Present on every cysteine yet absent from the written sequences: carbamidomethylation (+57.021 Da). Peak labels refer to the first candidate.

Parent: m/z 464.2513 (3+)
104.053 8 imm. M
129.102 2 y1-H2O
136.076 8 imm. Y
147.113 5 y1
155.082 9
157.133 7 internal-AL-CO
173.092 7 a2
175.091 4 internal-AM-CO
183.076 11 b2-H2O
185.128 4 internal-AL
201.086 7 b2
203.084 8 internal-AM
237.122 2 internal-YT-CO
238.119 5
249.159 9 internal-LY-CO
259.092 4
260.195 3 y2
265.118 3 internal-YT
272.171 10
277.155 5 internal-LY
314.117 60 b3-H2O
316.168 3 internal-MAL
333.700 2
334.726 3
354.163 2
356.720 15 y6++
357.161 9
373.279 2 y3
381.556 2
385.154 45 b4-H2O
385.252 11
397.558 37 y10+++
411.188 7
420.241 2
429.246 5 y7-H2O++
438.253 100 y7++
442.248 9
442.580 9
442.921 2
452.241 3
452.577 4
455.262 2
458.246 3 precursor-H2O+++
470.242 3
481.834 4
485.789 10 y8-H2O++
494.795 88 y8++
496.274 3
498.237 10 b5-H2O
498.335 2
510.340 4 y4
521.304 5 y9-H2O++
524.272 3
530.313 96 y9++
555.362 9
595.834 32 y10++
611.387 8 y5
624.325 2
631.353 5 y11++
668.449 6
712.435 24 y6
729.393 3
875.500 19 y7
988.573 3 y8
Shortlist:
1) EAMALYTTHILK: firm, 99%
Mods: none
Formula: C63H103N15O18S
Monoisotopic mass: 1389.7326 Da
Precursor mass error: -0.4 ppm
Explained intensity: 84%
Cleavages seen: 11 of 11
Residues the ladder does not order: none

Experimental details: Experimental condition: run type: standard. Fragmentation was carried out by HCD. No biological sample was used; the peptides were synthesised.